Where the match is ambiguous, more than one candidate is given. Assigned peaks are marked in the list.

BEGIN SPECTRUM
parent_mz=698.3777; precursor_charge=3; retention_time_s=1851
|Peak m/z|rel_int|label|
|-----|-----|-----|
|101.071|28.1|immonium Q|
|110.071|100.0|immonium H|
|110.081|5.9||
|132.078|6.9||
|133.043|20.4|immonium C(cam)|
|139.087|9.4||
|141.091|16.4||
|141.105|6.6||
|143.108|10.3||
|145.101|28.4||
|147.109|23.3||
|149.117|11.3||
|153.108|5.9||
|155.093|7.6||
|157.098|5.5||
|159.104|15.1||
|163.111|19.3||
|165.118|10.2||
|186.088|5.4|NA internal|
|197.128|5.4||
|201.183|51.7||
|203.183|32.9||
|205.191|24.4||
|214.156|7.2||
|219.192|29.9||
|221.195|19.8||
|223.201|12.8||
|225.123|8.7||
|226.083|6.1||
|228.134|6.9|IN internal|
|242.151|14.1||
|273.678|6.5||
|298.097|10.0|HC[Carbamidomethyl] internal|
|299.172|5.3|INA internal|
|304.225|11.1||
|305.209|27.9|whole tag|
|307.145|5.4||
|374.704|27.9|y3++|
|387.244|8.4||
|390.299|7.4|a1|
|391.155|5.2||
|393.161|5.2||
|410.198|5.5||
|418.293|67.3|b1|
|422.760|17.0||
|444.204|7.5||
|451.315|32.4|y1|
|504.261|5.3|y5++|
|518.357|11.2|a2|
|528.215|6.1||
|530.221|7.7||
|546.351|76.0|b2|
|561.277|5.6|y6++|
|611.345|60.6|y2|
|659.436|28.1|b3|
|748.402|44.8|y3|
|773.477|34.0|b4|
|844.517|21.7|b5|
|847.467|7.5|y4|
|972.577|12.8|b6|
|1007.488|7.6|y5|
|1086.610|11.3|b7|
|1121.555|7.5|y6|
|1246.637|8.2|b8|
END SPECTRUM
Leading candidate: [iTRAQ8plex]-LQINAQNC[Carbamidomethyl]VHC[Carbamidomethyl]K[iTRAQ8plex] (99%)
Modifications: an iTRAQ 8-plex tag on the N-terminus, carbamidomethylation on C8, carbamidomethylation on C11 and an iTRAQ 8-plex tag on K12
Molecular formula: C74[13C]14H149N27[15N]2O25S2
Bond coverage: 11 of 11
From protein: Electron transfer flavoprotein-ubiquinone oxidoreductase (ETFDH, A0A452FRH5)

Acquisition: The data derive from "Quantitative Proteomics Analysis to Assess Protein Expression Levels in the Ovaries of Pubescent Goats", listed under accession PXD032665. The biological material was derived from Capra hircus. Recorded for this sample: strain: Anhui white goat; material: ovary; itraq mix: prepubertal and pubertal ovaries. Protease used: trypsin. Data acquired on Q Exactive HF.